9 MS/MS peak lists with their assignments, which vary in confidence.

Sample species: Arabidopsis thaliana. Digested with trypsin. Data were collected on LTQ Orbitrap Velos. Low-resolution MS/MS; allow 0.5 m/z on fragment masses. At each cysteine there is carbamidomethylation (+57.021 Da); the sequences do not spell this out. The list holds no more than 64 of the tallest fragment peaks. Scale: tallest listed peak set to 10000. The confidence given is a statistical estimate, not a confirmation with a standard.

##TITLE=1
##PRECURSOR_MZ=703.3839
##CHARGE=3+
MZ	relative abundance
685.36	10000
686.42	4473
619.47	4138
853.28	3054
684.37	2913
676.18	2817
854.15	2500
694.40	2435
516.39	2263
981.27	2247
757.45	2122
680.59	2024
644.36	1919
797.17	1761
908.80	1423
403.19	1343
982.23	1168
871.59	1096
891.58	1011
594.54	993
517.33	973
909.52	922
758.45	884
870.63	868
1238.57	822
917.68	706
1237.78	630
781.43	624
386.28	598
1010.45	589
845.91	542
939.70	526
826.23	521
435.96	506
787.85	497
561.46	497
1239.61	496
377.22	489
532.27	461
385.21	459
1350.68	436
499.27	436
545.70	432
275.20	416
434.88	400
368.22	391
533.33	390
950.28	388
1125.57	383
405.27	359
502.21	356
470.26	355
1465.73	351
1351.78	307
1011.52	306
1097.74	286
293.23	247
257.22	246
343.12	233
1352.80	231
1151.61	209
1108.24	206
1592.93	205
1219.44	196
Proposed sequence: YQSTLQFAAN[+0.9840]LLLQIQQK - 0.75; or YQ[+0.9840]STLQFAANLLLQIQQK - 0.10; or YQSTLQ[+0.9840]FAANLLLQIQQK - 0.05
The fragments leave the site open.
Fragment ions for the first candidate:
| m/z | ion |
|---|---|
| 257.22 | y2-H2O |
| 275.20 | y2 |
| 385.21 | y3-H2O |
| 386.28 | y3-NH3 |
| 403.19 | y3 |
| 435.96 | y7^2 |
| 499.27 | y4-NH3 |
| 516.39 | y4 |
| 517.33 | y4 13C |
| 619.47 | b11^2 |
| 644.36 | y5 |
| 676.18 | b12^2 |
| 685.36 | y12-H2O^2 |
| 694.40 | y12^2 |
| 757.45 | y6 |
| 797.17 | b14^2 |
| 853.28 | b15^2 |
| 870.63 | y7 |
| 908.80 | y16^2 or b16-H2O^2 |
| 917.68 | b16^2 |
| 981.27 | b17^2 |
| 1010.45 | b9 |
| 1011.52 | b9 13C |
| 1125.57 | b10 |
| 1238.57 | b11 |
| 1239.61 | b11 13C |
| 1592.93 | b14 |

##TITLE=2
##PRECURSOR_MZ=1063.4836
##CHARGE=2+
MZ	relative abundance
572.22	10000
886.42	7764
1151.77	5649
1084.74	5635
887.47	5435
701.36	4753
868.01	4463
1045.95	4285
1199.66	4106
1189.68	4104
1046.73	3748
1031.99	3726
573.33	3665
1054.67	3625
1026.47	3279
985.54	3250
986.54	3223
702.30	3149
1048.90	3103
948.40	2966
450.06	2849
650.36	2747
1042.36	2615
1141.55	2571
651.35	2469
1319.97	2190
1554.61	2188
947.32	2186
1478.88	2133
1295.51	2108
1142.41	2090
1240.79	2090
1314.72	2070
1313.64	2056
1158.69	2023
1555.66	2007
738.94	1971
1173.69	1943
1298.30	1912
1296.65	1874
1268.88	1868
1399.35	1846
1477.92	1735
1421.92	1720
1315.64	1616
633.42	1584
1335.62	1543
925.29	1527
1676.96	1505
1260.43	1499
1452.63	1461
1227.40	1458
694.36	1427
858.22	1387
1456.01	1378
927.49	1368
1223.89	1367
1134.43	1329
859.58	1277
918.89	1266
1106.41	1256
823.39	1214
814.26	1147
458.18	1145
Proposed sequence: [+27.9949]-SYNGAEYNDVVGKEPNWR - 0.60; or S[+27.9949]YNGAEYNDVVGKEPNWR - 0.25
The fragments leave the site open.
Fragment ions for the first candidate:
| m/z | ion |
|---|---|
| 450.06 | b4 |
| 458.18 | y3-NH3 |
| 572.22 | y4 |
| 573.33 | y4 13C |
| 633.42 | b6-NH3 |
| 650.36 | b6 |
| 701.36 | y5 |
| 738.94 | y12^2 |
| 886.42 | y7 |
| 887.47 | y7 13C |
| 927.49 | b8 |
| 985.54 | y8 |
| 1042.36 | b9 |
| 1054.67 | precursor-H2O^2 |
| 1084.74 | y9 |
| 1141.55 | b10 |
| 1142.41 | b10 13C |
| 1199.66 | y10 |
| 1313.64 | y11 |
| 1314.72 | y11 13C |
| 1554.61 | b14 |
| 1555.66 | b14 13C |
| 1676.96 | y14 |

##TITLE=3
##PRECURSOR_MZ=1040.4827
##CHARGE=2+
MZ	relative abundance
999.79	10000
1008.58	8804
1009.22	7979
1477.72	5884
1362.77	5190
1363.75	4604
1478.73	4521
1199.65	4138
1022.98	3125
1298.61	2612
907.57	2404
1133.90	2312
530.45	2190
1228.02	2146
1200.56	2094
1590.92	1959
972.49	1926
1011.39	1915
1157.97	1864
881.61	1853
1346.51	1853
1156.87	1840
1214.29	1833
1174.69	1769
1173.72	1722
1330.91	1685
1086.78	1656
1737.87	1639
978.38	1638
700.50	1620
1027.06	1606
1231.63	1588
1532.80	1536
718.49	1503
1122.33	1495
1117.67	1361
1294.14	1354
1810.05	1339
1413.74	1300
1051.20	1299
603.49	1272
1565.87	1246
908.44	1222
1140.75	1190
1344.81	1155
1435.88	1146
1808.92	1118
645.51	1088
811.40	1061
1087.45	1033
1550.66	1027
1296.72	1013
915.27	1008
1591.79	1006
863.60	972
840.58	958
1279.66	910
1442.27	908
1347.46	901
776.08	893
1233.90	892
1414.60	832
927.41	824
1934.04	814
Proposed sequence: [+42.0106]-KTAFIDYYEM[+15.9949]DDALQAK - 0.80; or K[+42.0106]TAFIDYYEM[+15.9949]DDALQAK - 0.05
The fragments leave the site open.
Fragment ions for the first candidate:
| m/z | ion |
|---|---|
| 530.45 | y5 |
| 603.49 | b5 |
| 645.51 | y6 |
| 700.50 | b6-H2O |
| 718.49 | b6 |
| 776.08 | b12^2 |
| 863.60 | b7-H2O |
| 881.61 | b7 |
| 907.57 | y8 |
| 908.44 | y8 13C |
| 1173.72 | b9 |
| 1199.65 | y10 |
| 1200.56 | y10 13C |
| 1362.77 | y11 |
| 1363.75 | y11 13C |
| 1435.88 | b11 |
| 1477.72 | y12 |
| 1478.73 | y12 13C |
| 1532.80 | b12-H2O |
| 1550.66 | b12 |
| 1590.92 | y13 |
| 1591.79 | y13 13C |
| 1737.87 | y14 |
| 1808.92 | y15 |
| 1810.05 | y15 13C |
| 1934.04 | b16 |

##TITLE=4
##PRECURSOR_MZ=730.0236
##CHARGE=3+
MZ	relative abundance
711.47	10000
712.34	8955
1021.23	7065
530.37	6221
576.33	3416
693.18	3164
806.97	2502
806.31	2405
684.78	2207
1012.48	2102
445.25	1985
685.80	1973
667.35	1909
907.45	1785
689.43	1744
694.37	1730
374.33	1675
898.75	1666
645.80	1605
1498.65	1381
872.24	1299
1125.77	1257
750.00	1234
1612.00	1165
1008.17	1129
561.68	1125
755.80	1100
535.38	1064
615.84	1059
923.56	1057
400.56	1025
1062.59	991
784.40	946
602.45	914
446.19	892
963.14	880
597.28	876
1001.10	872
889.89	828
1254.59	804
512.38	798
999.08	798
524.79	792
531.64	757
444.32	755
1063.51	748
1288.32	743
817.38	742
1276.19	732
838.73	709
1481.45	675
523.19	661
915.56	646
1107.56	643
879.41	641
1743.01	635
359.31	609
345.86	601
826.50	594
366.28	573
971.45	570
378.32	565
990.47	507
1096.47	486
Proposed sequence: VSFTDSFLDLEDEIMAQVK isolated at M+1 - 0.99
Modified residues: none | Calculated monoisotopic mass: 2186.0453 Da
Fragment ions:
| m/z | ion |
|---|---|
| 374.33 | y3 |
| 445.25 | y4 |
| 531.64 | y9^2 |
| 576.33 | y5 |
| 645.80 | y11^2 |
| 689.43 | y6 |
| 750.00 | b13^2 |
| 784.40 | b7 |
| 806.31 | b14^2 |
| 872.24 | b15^2 |
| 879.41 | b8-H2O |
| 907.45 | b16^2 |
| 915.56 | y8-H2O |
| 971.45 | b17^2 |
| 1001.10 | y17^2 |
| 1012.48 | b9 |
| 1021.23 | b18^2 |
| 1062.59 | y9 |
| 1063.51 | y9 13C |
| 1107.56 | b10-H2O |
| 1254.59 | b11 |
| 1498.65 | b13 |

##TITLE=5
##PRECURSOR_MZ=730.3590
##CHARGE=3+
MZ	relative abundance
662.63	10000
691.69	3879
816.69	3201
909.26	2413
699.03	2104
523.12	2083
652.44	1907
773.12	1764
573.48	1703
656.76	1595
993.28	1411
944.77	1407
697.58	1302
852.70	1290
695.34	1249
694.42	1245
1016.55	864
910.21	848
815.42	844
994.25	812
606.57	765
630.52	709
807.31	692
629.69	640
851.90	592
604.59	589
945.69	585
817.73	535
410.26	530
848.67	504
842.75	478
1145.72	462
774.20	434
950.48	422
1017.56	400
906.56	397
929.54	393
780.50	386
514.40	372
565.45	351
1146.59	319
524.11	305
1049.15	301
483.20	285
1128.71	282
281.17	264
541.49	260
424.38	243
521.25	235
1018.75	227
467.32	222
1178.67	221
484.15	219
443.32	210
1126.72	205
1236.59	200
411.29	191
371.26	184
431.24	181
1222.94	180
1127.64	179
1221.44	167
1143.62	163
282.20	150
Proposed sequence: DSPANASHSLYPPRENYIR isolated at M+2 - 0.99
Modified residues: none | Calculated monoisotopic mass: 2186.0505 Da
Fragment ions:
| m/z | ion |
|---|---|
| 523.12 | y8^2 |
| 565.45 | y4 |
| 604.59 | y9^2 |
| 662.63 | y17^3 |
| 691.69 | y18^3 |
| 694.42 | y5 |
| 695.34 | y11-H2O^2 |
| 773.12 | y12^2 |
| 780.50 | b8 |
| 816.69 | y13^2 |
| 851.90 | y14^2 |
| 909.26 | y15^2 |
| 929.54 | y7-H2O |
| 944.77 | y16^2 |
| 950.48 | b17^2 |
| 993.28 | y17^2 |
| 1143.62 | b11 |

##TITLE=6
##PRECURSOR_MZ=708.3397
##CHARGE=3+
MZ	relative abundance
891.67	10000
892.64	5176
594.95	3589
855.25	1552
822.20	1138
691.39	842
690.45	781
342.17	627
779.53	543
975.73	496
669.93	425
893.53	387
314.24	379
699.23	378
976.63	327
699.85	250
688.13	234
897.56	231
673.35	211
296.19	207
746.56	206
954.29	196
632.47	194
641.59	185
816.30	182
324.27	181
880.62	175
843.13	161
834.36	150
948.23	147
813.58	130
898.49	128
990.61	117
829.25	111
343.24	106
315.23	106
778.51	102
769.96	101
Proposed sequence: [+42.0106]-WIPCVEFELEHGFVYR - 0.35
Fragment ions:
| m/z | ion |
|---|---|
| 314.24 | a2 |
| 342.17 | b2 |
| 594.95 | y14^3 |
| 673.35 | b10^2 |
| 891.67 | y14^2 |

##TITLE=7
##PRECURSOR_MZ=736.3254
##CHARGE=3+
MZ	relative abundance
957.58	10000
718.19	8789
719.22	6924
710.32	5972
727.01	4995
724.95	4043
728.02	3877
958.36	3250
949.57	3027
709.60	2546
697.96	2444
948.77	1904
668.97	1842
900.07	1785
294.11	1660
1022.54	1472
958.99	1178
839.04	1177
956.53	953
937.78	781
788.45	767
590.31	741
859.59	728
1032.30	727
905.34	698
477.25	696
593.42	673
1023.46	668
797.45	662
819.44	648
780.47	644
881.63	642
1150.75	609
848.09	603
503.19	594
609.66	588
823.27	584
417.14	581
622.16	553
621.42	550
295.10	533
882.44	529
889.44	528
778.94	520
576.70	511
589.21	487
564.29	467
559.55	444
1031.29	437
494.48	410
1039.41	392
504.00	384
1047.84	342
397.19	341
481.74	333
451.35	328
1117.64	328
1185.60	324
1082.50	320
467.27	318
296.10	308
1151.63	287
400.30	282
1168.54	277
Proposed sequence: N[+0.9840]GNMNHKPQYPHSYEDFK - 0.45; or NGNMN[+0.9840]HKPQYPHSYEDFK - 0.30; or NGN[+0.9840]MNHKPQYPHSYEDFK - 0.05
The fragments leave the site open.
Fragment ions for the first candidate:
| m/z | ion |
|---|---|
| 294.11 | y2 |
| 710.32 | b12^2 |
| 788.45 | y6 |
| 797.45 | b7 |
| 900.07 | b15^2 |
| 948.77 | b16-H2O^2 or b16-NH3^2 |
| 957.58 | b16^2 |
| 1022.54 | y8 or b9 |

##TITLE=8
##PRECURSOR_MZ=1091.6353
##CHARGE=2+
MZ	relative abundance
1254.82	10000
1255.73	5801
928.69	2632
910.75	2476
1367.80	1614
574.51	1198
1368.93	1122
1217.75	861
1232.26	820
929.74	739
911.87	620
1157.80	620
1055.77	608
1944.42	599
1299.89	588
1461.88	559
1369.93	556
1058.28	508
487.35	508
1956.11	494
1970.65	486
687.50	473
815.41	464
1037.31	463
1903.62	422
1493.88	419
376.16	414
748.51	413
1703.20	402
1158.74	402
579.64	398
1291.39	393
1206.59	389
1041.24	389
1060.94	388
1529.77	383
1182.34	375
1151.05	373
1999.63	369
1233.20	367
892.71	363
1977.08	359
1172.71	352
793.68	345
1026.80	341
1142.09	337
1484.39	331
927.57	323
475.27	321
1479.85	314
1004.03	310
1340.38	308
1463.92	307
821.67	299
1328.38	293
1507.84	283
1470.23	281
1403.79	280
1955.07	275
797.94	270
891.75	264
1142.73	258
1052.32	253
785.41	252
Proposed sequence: [+42.0106]-LYGVVLKLPPPAVPVTASYR - 0.85
Modified residues: acetylation on the N-terminus | Calculated monoisotopic mass: 2181.2562 Da
Fragment ions:
| m/z | ion |
|---|---|
| 376.16 | b3 |
| 475.27 | b4 |
| 574.51 | b5 |
| 687.50 | b6 |
| 748.51 | y14^2 |
| 815.41 | b7 |
| 892.71 | y8 |
| 910.75 | b8-H2O |
| 911.87 | b8-H2O 13C |
| 928.69 | b8 |
| 929.74 | b8 13C |
| 1157.80 | y11 |
| 1158.74 | y11 13C |
| 1254.82 | y12 |
| 1255.73 | y12 13C |
| 1367.80 | y13 |
| 1368.93 | y13 13C |

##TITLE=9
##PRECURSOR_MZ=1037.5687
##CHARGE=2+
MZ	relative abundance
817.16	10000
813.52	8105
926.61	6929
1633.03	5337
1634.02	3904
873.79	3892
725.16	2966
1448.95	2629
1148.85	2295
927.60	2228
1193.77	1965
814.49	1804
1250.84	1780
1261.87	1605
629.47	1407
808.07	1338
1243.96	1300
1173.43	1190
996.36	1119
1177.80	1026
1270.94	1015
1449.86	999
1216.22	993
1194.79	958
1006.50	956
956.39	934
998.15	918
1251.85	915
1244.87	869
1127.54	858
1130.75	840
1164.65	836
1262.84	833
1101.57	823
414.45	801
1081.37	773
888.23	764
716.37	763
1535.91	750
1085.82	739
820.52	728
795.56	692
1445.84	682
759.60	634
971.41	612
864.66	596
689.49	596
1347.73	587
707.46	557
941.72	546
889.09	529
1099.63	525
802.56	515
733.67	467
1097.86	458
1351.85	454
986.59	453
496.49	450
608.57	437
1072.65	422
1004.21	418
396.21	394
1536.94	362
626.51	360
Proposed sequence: GTGILPSPTGPGILPSPAQGTR - 0.50; or GTGLLPSPTGPGILPSPAQGTR - 0.50
I/L variants: identical fragment masses.
Fragment ions for the first candidate:
| m/z | ion |
|---|---|
| 414.45 | a5 |
| 608.57 | b7-H2O |
| 626.51 | b7 |
| 629.47 | y6 |
| 725.16 | y15^2 |
| 759.60 | y16-H2O^2 |
| 795.56 | y8-H2O |
| 808.07 | y17-H2O^2 |
| 813.52 | y8 |
| 814.49 | y8 13C |
| 817.16 | y17^2 |
| 873.79 | y18^2 |
| 926.61 | y9 |
| 927.60 | y9 13C |
| 1130.75 | b13-H2O |
| 1148.85 | b13 |
| 1193.77 | y12 |
| 1194.79 | y12 13C |
| 1250.84 | y13 |
| 1251.85 | y13 13C |
| 1261.87 | b14 |
| 1262.84 | b14 13C |
| 1351.85 | y14 |
| 1445.84 | b16 |
| 1448.95 | y15 |
| 1449.86 | y15 13C |
| 1535.91 | y16 |
| 1536.94 | y16 13C |
| 1633.03 | y17 |
| 1634.02 | y17 13C |